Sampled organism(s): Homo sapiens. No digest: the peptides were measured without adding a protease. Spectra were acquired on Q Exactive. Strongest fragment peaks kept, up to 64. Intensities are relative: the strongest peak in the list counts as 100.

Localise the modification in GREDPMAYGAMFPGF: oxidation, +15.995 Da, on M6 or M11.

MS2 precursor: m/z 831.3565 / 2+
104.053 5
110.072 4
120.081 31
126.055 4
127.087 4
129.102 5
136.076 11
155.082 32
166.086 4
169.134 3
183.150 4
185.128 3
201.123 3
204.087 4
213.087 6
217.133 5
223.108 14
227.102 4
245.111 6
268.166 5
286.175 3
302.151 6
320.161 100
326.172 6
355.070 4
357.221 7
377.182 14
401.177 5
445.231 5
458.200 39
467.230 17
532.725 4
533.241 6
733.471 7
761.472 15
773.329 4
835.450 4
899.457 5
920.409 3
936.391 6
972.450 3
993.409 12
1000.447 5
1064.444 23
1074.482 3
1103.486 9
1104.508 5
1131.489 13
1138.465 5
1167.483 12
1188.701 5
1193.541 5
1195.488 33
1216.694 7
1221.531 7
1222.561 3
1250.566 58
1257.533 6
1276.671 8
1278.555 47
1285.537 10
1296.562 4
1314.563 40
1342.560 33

M6 is the modified position, so the peptide reads GREDPM[+15.9949]AYGAMFPGF. Checked against b8 at 936.391, b9 at 993.409 and b10 at 1064.444: M6 fits, no fit for M11.

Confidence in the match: very high
Annotation:
| m/z | ion |
|---|---|
| 320.161 | y3 |
| 1278.555 | b12-CH4SO |
| 1314.563 | a12 |
| 458.200 | b4 |
| 1342.560 | b12 |
| 1195.488 | b11 |
| 155.082 | internal PG |
| 120.081 | imm. F |
| 1064.444 | b10 |
| 467.230 | y4 |
| 223.108 | y2 |
| 1131.489 | b11-CH4SO |
| 993.409 | b9 |
| 136.076 | imm. Y |
| 302.151 | y3-H2O |
| 936.391 | b8 |
| 213.087 | internal DP |
| 1000.447 | b10-CH4SO |
| 401.177 | internal RED |
| 104.053 | imm. M |
| 127.087 | internal PG-CO |
| 532.725 | b10^2 |
| 773.329 | b7 |
| 166.086 | y1 |